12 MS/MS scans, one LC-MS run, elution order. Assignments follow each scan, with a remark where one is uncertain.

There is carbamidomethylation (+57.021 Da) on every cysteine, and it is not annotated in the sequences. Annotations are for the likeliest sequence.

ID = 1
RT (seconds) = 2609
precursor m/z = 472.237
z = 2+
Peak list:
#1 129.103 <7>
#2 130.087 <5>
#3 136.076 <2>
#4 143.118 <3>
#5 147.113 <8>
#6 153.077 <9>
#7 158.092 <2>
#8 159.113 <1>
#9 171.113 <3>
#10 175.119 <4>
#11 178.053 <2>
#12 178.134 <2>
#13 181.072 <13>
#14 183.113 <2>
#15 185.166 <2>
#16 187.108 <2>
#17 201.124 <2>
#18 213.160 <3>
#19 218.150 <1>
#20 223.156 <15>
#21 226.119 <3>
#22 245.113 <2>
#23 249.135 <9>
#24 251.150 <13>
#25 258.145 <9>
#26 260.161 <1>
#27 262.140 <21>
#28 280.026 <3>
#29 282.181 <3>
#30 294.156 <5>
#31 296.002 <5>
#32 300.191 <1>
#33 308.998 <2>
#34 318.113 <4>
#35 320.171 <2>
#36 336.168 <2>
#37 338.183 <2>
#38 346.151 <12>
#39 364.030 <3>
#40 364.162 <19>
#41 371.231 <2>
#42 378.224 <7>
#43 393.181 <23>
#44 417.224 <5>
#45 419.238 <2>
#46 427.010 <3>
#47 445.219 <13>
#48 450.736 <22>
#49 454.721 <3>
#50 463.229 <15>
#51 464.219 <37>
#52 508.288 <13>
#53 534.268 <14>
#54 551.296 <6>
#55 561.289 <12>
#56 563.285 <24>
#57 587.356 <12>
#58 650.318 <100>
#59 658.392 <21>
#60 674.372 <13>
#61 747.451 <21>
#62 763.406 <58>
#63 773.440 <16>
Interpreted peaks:
129.103,y1-18
130.087,y1-17
143.118,internal VA-28
147.113,y1
153.077,a1
159.113,internal SV-28
171.113,internal VA
181.072,b1
183.113,internal IS-18
187.108,internal SV
201.124,internal IS
245.113,y2-17
258.145,internal SVA
262.140,y2
282.181,internal ISV-18
294.156,b2
300.191,internal ISV
318.113,internal AMD
371.231,internal ISVA
393.181,y3
463.229,prec-18^2
464.219,y4
551.296,b5
563.285,y5
650.318,y6
763.406,y7
Leading candidate: [Carbamyl]-HISVAMDK - probable, 90%
Protein: Beta-1,4-galactosyltransferase 1 (B4GALT1, P15291)

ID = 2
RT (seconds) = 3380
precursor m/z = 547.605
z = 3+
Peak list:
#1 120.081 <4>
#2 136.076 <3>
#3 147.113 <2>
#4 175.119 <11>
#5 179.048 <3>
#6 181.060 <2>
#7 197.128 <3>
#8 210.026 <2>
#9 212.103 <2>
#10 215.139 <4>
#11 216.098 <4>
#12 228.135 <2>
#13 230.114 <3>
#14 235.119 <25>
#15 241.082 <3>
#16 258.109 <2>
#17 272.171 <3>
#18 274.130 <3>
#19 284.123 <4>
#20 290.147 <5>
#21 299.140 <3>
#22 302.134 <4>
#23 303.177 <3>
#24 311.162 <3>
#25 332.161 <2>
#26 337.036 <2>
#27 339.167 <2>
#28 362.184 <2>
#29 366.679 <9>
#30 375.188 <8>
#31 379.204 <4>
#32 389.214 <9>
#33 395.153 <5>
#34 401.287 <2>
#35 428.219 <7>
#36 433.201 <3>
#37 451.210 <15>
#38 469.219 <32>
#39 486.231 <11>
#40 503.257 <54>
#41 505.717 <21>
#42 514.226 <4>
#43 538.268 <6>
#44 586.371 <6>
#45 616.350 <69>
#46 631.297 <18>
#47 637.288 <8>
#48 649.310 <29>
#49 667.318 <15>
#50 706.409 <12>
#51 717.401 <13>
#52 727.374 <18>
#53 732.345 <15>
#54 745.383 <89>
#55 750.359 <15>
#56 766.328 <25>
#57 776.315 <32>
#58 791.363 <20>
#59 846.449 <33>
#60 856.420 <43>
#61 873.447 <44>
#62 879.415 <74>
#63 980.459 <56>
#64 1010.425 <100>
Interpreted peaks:
120.081,imm. F
175.119,y1
212.103,internal TQ-18
228.135,internal LN
230.114,internal TQ
235.119,b2
258.109,internal QQ[Deamidated]
290.147,y2
332.161,internal PSF
389.214,y3
428.219,y7-18^2
451.210,b4-18
469.219,b4
486.231,y4-17
503.257,y4
538.268,y9^2
616.350,y5
649.310,b6-18
667.318,b6
727.374,y6-18
745.383,y6
750.359,b7-18
856.420,y7-17
873.447,y7
Leading candidate: HPSFPTTQQ[Deamidated]LNVDR - secure, 99%
Protein: Nidogen-2 (NID2, Q14112)

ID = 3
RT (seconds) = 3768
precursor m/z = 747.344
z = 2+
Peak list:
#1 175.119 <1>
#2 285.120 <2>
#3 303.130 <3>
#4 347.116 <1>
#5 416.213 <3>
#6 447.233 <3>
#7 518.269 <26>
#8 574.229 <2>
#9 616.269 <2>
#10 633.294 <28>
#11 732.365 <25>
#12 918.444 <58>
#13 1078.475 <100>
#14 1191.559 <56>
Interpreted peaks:
175.119,y1
285.120,b3-18
303.130,b3
347.116,internal CW
416.213,b4
447.233,y4
518.269,y5
616.269,y6-17
633.294,y6
732.365,y7
918.444,y8
1078.475,y9
1191.559,y10
Leading candidate: SSQLCWVDAGTNR - secure, 99%
Protein: Nidogen-1 (NID1, P14543)

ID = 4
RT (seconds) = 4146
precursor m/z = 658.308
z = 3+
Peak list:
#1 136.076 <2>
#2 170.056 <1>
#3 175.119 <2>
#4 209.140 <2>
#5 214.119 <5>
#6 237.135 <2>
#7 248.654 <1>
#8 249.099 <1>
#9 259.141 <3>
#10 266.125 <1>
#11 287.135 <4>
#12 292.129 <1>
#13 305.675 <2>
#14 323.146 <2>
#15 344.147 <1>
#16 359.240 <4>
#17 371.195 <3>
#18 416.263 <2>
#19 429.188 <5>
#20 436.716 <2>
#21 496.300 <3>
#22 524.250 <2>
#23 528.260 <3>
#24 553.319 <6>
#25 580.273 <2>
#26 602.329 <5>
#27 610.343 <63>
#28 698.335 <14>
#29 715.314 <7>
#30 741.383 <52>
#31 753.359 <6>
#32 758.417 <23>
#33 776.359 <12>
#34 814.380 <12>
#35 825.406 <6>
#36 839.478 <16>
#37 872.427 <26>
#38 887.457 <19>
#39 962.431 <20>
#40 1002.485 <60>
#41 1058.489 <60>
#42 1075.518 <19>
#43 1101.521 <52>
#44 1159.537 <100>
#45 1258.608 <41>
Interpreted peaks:
136.076,imm. Y
170.056,b2-18
175.119,y1
209.140,internal HV-28
237.135,internal HV
248.654,y4^2
259.141,a3
266.125,internal QH
287.135,b3
292.129,internal YQ
305.675,y6^2
323.146,internal GGHA
359.240,y3
371.195,y7^2
429.188,internal YQH
436.716,y8^2
496.300,y4
528.260,internal VYQH
553.319,y5
580.273,y11^2
610.343,y6
698.335,y13^2
715.314,b6
741.383,y7
753.359,y14-18^2
814.380,b7
872.427,y8
1058.489,y10
1159.537,y11
1258.608,y12
Leading candidate: [Carbamyl]-SGVYQHVTGEMMGGHAIR - probable, 90%
Protein: Cathepsin B (CTSB, P07858)

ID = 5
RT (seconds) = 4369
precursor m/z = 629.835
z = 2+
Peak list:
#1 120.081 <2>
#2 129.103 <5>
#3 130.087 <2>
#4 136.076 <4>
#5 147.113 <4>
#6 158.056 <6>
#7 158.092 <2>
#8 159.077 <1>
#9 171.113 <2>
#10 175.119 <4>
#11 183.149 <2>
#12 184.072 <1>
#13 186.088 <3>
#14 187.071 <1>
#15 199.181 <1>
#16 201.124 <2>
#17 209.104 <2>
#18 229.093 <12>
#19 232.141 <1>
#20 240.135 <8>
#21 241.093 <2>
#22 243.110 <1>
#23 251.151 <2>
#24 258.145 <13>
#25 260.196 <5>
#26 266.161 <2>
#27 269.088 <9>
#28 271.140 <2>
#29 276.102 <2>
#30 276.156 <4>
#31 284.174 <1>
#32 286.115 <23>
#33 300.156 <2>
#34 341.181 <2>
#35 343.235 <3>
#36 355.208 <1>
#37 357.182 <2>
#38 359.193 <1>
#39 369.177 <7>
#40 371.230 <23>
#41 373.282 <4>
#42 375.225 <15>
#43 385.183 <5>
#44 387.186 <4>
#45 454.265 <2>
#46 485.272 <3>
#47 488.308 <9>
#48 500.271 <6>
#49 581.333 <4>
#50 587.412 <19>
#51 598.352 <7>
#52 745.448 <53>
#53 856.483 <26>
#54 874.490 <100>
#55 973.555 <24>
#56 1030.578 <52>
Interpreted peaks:
129.103,y1-18
130.087,y1-17
147.113,y1
158.056,b1
159.077,internal EG-28
187.071,internal EG
201.124,internal SL
229.093,b2
258.145,y2-18
269.088,b3-17
276.156,y2
286.115,b3
371.230,internal GSLI
375.225,y3
385.183,b4
387.186,internal EGSL
488.308,y4
745.448,y7
856.483,y8-18
874.490,y8
973.555,y9
1030.578,y10
Leading candidate: [Carbamyl]-NAGVEGSLIVEK - probable, 90%
Protein: 60 kDa heat shock protein, mitochondrial (HSPD1, P10809)

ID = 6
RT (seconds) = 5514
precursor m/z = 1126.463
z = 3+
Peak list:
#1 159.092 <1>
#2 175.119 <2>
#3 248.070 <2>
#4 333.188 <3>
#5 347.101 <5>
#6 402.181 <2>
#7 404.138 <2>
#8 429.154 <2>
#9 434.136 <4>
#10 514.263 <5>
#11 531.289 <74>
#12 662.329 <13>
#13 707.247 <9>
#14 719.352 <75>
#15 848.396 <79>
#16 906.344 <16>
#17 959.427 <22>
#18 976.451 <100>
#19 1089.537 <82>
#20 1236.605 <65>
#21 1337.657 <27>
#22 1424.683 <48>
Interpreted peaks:
159.092,imm. W
175.119,y1
248.070,b2
333.188,y3
347.101,internal CGE
402.181,internal CIQ
404.138,internal CGW
429.154,internal GPNC
434.136,b4
514.263,y5-17
531.289,y5
662.329,y6
707.247,b6
719.352,y7
848.396,y8
906.344,b8
959.427,y9-17
976.451,y9
1089.537,y10
1236.605,y11
1337.657,y12
1424.683,y13
Leading candidate: SCGECIQAGPNCGWCTN[Deamidated]STFLQEGMPTSAR - uncertain, 45%; or SCGECIQAGPN[Deamidated]CGWCTNSTFLQEGMPTSAR - uncertain, 40%
Protein: Integrin beta-1 (ITGB1, P05556)

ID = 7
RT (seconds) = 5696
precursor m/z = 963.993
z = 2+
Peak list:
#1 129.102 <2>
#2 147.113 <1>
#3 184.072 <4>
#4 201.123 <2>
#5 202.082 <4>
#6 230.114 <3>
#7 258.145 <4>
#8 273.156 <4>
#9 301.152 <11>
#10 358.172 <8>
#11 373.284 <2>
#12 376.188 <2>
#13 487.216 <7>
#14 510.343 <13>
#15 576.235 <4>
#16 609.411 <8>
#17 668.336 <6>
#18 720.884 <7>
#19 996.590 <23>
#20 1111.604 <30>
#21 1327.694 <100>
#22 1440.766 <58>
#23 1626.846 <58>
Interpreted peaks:
129.102,y1-18
147.113,y1
184.072,b2-18
201.123,internal LS
202.082,b2
273.156,a3
301.152,b3
358.172,b4
373.284,y3
487.216,b5
510.343,y4
609.411,y5
720.884,y13^2
996.590,y9
1111.604,y10
1327.694,y12
1440.766,y13
1626.846,y15
Leading candidate: [Carbamyl]-SAVGELSEDSSNVVHLIK - probable, 85%
Protein: Integrin beta-2 (ITGB2, P05107)

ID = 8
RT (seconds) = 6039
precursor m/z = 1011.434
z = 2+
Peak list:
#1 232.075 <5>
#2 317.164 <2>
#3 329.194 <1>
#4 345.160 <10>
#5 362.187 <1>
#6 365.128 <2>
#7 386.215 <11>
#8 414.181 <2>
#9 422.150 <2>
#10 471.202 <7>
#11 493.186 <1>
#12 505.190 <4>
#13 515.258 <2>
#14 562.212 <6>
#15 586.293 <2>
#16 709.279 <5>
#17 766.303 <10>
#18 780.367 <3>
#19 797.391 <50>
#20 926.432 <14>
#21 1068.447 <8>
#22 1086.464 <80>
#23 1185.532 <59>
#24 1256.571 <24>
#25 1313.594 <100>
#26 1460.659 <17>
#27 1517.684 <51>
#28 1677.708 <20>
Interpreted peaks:
232.075,b2
317.164,a3
329.194,y3
345.160,b3
365.128,internal CGF
386.215,y4
422.150,internal CGFG
505.190,b4
515.258,y5
562.212,b5
586.293,y6
709.279,b6
766.303,b7
780.367,y8-17
797.391,y8
926.432,y9
1068.447,y10-18
1086.464,y10
1185.532,y11
1256.571,y12
1313.594,y13
1460.659,y14
1517.684,y15
1677.708,y16
Leading candidate: [Carbamyl]-GMLCGFGAVCEPNAEGPGR - probable, 85%
Protein: Agrin (AGRN, O00468)

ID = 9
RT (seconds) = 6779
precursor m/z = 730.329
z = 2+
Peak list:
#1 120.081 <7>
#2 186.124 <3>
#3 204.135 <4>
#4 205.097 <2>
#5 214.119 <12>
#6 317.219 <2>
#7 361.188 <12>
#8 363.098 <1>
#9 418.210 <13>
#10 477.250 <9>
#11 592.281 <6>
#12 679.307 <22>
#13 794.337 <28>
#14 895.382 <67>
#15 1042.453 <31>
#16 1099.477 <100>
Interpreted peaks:
120.081,imm. F
186.124,a2
204.135,y2
205.097,internal FG
214.119,b2
317.219,y3
361.188,b3
363.098,internal SDC
418.210,b4
477.250,y4
592.281,y5
679.307,y6
794.337,y7
895.382,y8
1042.453,y9
1099.477,y10
Leading candidate: [Carbamyl]-GIFGFTDSDCIGK - probable, 90%
Protein: Tryptophan--tRNA ligase, cytoplasmic (WARS1, P23381)

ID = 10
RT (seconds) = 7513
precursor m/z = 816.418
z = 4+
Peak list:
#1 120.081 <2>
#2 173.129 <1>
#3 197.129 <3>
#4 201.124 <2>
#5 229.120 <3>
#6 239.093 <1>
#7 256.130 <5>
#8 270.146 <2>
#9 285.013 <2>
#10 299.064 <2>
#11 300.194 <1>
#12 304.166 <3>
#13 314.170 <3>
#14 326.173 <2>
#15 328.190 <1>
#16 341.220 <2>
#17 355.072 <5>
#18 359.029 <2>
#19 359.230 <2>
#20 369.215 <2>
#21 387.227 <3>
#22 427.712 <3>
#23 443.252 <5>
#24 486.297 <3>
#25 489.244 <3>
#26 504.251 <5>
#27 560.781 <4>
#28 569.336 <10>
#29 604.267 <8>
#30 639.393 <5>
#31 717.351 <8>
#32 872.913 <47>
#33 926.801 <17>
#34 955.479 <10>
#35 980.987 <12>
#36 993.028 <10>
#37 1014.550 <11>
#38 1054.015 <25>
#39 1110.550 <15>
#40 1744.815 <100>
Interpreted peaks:
120.081,imm. F
173.129,internal SI-28
201.124,internal SI
229.120,internal N[Deamidated]I
256.130,b3-18
300.194,internal SIV
304.166,y2
314.170,internal VVN[Deamidated]
328.190,internal VN[Deamidated]I
359.230,a4
369.215,b4-18
387.227,b4
427.712,y7^2
486.297,b5
489.244,y4
604.267,y5
717.351,y6
872.913,y15^2
1054.015,y18^2
1110.550,y19^2
1744.815,y15
Leading candidate: VSSIVVN[Deamidated]ITELFSKPELESSFTHLDQGER - probable, 85%
Protein: Platelet endothelial cell adhesion molecule (PECAM1, P16284)

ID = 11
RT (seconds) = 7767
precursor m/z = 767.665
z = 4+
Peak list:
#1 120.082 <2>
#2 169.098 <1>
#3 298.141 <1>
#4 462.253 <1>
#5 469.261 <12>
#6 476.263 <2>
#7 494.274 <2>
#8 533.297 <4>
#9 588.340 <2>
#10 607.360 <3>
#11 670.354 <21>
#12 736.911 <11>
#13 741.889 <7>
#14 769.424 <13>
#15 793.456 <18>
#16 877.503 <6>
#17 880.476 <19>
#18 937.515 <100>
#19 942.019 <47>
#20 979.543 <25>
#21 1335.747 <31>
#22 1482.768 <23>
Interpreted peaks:
120.082,imm. F
169.098,internal PA
298.141,internal PAE
462.253,y4
469.261,y9^2
476.263,b4-18
494.274,b4
533.297,y5
588.340,b10-18^2
670.354,y6
736.911,b13^2
741.889,y14^2
769.424,y7
793.456,b14^2
877.503,b16^2
880.476,b7
937.515,y9
942.019,b17^2
979.543,b8
1335.747,b12
1482.768,y14
Leading candidate: [Carbamyl]-LLSHCLLVTLAAHLPAEFTPAVHASLDK - outside chance, 35%

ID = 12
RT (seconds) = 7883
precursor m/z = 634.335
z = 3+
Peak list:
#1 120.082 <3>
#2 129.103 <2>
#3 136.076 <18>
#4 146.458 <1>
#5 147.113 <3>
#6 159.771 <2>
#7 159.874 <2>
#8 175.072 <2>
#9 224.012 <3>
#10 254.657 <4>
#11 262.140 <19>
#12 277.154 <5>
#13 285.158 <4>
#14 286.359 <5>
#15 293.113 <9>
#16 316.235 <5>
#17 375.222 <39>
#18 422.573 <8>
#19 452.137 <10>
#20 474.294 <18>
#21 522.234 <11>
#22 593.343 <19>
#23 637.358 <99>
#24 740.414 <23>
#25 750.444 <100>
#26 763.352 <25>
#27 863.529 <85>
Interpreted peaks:
129.103,y1-18
136.076,imm. Y
147.113,y1
175.072,b2
262.140,y2
277.154,internal LY
293.113,internal YE
375.222,y3
474.294,y4
637.358,y5
750.444,y6
863.529,y7
Leading candidate: SSSGSLGGLYELIYVLDK - probable, 90%
Protein: Complement component C9 (C9, P02748)

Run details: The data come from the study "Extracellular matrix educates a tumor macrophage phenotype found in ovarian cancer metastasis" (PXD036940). The sample was obtained from Homo sapiens. The study asks whether the tumor extracellular matrix directly educates tumor-associated macrophage phenotypes in ovarian cancer omental metastasis. Patient metastatic tissues were decellularized, and their ECM composition was profiled by ECM-focused proteomics; these profiles were grouped into ECM composition groups and related to disease score and immune cell counts. Monocytes were then cultured on the decellularized tissues. Sample details: clinical group: ovarian cancer metastasis; extract: ECM enrichment, urea solubilization, trypsin digest. The proteins were cleaved with trypsin. The data come from Q Exactive.